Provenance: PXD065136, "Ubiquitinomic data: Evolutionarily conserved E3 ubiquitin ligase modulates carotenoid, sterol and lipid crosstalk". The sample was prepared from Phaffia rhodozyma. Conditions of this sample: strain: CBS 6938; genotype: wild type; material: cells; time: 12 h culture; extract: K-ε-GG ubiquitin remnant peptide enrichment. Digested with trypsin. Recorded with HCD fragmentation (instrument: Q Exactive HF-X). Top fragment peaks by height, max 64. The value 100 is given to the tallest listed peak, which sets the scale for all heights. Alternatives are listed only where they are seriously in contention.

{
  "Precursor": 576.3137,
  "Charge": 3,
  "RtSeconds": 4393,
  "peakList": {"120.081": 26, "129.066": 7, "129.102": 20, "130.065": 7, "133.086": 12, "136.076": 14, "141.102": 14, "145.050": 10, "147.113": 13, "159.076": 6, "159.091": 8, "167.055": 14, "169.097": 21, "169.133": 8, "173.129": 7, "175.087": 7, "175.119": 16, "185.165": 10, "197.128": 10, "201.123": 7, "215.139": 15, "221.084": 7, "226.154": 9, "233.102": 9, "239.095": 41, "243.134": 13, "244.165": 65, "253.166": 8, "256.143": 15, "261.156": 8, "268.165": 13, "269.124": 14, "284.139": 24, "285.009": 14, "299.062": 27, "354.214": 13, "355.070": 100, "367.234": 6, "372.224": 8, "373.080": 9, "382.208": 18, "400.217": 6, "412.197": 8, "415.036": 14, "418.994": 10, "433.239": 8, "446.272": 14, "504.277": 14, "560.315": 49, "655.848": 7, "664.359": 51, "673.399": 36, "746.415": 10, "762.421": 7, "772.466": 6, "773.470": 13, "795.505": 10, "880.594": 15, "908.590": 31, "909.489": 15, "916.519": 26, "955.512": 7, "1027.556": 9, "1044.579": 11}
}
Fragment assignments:
y(1) +K: 147.113
y(2) +N: 261.156
y(4) +AT: 433.239
y(5) +A: 504.277
y(6) +K(+114.04): 746.415
y(8) +GL: 916.519
y(9) +Q: 1044.579
y(11)++ +PW: 664.359
b(2) +GA: 129.066
b(5) +TGL: 400.217
y(1)-H2O: 129.102
y(9)-NH3: 1027.556
y(11)-NH3++: 655.848
b(4)-H2O: 269.124
b(5)-H2O: 382.208
a(5): 372.224
internal-GLP: 268.165
internal-PWQ: 412.197
imm W: 159.091
Shortlist:
1. GATGLPWQGLK(+114.04)AATNK [firm]
Monoisotopic mass: 1725.9162 Da; Mass error: +1.8 ppm; Matched intensity: 25%; Source protein: Conserved oligomeric Golgi complex subunit 6 (A0A0F7SJ36); Location: 1001-1016; Organism: Phaffia rhodozyma; Observed mass: 1725.919 Da; Stretches of unproven order: G1-A2, T3-L5, P6-W7, G9-L10, A13-T14